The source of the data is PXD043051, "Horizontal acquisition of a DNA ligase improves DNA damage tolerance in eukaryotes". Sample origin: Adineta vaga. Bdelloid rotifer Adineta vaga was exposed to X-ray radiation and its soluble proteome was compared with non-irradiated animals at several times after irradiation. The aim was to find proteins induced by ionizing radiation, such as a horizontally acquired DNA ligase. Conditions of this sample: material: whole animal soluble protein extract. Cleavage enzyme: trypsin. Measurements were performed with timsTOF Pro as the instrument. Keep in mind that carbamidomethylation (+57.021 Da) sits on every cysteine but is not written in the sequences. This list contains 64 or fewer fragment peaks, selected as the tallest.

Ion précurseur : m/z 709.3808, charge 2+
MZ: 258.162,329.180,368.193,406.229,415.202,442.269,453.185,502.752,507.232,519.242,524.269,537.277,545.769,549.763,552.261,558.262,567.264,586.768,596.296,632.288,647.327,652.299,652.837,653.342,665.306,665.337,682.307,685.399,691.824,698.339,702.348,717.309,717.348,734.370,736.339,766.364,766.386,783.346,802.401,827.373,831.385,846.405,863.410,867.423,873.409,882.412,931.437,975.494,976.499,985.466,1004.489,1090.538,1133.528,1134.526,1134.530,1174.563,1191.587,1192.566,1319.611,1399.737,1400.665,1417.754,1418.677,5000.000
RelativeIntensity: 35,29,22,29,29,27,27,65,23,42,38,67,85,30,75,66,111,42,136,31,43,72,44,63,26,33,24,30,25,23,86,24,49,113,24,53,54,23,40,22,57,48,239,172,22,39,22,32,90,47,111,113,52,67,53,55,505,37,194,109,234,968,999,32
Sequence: IITNIESKEENK (prob. 99%)
Monoisotopic mass: 1416.7460 Da
Precursor mass error: +0.7 ppm
Share of listed intensity explained: 42%
Bond coverage: 8 of 11
Residues whose order the peaks leave open: E9-K12
Annotation:
| m/z | ion |
|---|---|
| 519.242 | y4 |
| 647.327 | y5 |
| 734.370 | y6 |
| 863.410 | y7 |
| 976.499 | y8 |
| 1090.538 | y9 |
| 545.769 | y9^2+ |
| 1191.587 | y10 |
| 596.296 | y10^2+ |
| 652.837 | y11^2+ |
| 442.269 | b4 |
| 717.348 | y6-NH3 |
| 1174.563 | y10-NH3 |
| 1417.754 | parent |
| 329.180 | internal ITN |
| 653.342 | y11^2+ isotope |